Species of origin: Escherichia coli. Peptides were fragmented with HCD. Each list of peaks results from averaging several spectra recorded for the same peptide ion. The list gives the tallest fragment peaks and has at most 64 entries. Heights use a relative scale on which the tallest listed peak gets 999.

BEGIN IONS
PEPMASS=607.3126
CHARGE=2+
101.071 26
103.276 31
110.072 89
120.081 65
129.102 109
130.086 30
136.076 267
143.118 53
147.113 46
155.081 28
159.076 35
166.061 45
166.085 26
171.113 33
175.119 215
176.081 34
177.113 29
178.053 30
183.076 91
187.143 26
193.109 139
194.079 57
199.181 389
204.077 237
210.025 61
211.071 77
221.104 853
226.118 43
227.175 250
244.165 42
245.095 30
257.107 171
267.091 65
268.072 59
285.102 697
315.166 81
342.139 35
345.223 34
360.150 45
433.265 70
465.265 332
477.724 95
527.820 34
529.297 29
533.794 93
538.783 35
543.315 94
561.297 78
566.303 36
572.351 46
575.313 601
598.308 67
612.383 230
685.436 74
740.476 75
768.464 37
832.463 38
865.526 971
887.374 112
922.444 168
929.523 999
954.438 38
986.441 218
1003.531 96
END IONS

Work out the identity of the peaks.
Imm-H	110.072
y1	175.119
b2-CH4SO	221.104
a2	257.107
b2-H2O	267.091
b2	285.102
y3	345.223
y8-CH4SO²⁺	433.265
y8²⁺	465.265
y9²⁺	533.794
y5	572.351
prec-CH4SO²⁺	575.313
prec-H2O²⁺	598.308
y6	685.436
y7-CH4SO	768.464
y7	832.463
y8-CH4SO	865.526
y8	929.523

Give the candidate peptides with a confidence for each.
* M(+15.99)HPM(+15.99)LNIAVR [99%]

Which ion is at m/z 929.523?
You are looking at y8 at m/z 929.523, which corresponds to the last 8 residues (PMLNIAVR), charge 1+.

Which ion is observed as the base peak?
It is y8 at m/z 929.523: the last 8 residues (PMLNIAVR), charge 1+.

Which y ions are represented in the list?
y1, y3, y5, y6, y7, y8 and y9.

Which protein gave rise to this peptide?
Nus factor SuhB (suhB, P0ADG4), residues 1 to 10.